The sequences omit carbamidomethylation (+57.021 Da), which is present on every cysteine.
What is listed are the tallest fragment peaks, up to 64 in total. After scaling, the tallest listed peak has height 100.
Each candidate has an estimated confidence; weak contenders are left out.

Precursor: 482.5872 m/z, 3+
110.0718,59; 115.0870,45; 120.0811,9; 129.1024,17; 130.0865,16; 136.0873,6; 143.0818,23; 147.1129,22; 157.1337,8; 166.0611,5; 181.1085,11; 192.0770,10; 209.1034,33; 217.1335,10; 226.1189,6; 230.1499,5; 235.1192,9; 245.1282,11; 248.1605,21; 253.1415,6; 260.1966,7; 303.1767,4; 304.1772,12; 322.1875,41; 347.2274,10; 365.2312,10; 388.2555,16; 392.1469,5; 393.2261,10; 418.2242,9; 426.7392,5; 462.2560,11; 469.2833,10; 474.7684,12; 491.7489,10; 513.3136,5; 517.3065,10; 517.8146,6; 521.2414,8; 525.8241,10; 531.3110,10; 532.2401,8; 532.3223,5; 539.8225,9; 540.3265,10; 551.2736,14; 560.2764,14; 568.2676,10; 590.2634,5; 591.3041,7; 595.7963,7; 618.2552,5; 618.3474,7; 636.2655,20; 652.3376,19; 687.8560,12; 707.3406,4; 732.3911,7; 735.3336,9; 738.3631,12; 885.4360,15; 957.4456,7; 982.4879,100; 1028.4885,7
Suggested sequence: AALAHPFFQ[Deamidated]DVTK
ID confidence: 0.99
Mods: deamidation on Q9
Chemical formula: C68H100N16O19
Mass error: +3.2 ppm
Bonds covered: 12 of 12
From protein: Cyclin-dependent kinase 2 (CDK2, P24941)
Position in protein: 279-291
Order taken from the database: none
Annotated peaks:
110.07 → immonium H
115.09 → a_2
120.08 → immonium F
129.10 → y_1-H2O
130.09 → y_1-NH3
143.08 → b_2
147.11 → y_1
181.11 → int(AH-CO)
209.10 → int(AH)
217.13 → int(PF-CO)
230.15 → y_2-H2O
235.12 → int(HP)
245.13 → int(PF)
248.16 → y_2
322.19 → int(LAH)
347.23 → y_3
392.15 → int(FQ[Deamidated]D)
393.23 → int(ALAH)
462.26 → y_4
491.75 → y_8(2+)
521.24 → int(PFFQ[Deamidated])
551.27 → y_9-H2O(2+)
560.28 → y_9(2+)
591.30 → y_5
595.80 → y_10(2+)
636.27 → int(PFFQ[Deamidated]D)
652.34 → y_11(2+)
687.86 → y_12(2+)
735.33 → int(PFFQ[Deamidated]DV)
738.36 → y_6
885.44 → y_7
982.49 → y_8

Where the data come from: The sample comes from Homo sapiens. The digesting enzyme was trypsin. Fragmentation technique: HCD.